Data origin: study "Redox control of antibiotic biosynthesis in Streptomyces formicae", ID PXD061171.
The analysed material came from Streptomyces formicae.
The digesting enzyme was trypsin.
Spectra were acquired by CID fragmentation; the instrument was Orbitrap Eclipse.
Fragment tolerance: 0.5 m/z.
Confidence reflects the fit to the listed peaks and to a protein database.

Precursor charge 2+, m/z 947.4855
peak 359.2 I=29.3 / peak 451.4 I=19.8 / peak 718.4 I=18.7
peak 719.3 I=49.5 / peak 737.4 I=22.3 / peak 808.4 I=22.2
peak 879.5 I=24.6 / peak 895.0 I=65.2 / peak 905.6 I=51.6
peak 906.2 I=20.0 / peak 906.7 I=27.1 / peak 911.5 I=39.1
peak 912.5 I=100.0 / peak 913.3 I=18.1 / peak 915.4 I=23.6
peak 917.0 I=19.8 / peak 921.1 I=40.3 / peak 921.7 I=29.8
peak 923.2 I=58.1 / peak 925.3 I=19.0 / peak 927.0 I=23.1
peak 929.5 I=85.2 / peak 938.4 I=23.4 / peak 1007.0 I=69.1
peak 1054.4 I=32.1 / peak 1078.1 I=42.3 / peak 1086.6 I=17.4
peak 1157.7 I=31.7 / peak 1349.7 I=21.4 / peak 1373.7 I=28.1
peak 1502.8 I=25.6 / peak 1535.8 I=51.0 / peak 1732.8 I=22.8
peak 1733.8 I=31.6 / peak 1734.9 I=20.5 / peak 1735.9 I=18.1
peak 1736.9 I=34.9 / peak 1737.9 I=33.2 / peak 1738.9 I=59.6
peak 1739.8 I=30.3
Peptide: [TMTpro]-SESEAAANWVADALR
Confidence: near certain, 99%
PTMs: a TMTpro tag on the N-terminus | Theoretical neutral mass: 1892.9553 Da | Error: +0.6 ppm | Share of listed intensity explained: 21% | Bonds covered: 7 of 14 | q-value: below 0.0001 | From protein: Catalyzes the cleavage of p-aminobenzoyl-glutamate to p-aminobenzoate and glutamate, subunit A (KY5_0868, A0A291Q315) | Protein positions: 39-53 | Organism: Streptomyces formicae | Residues the ladder does not order: S3-E4, A7-V10, A11-D12, A13-R15
Ion assignments: 359.2 (y3) | 737.4 (b4) | 808.4 (b5) | 879.5 (b6) | 938.4 (precursor-H2O 2+) | 1086.6 (y10) | 1157.7 (y11) | 1349.7 (b10) | 1373.7 (y13) | 1502.8 (y14) | 1535.8 (b12)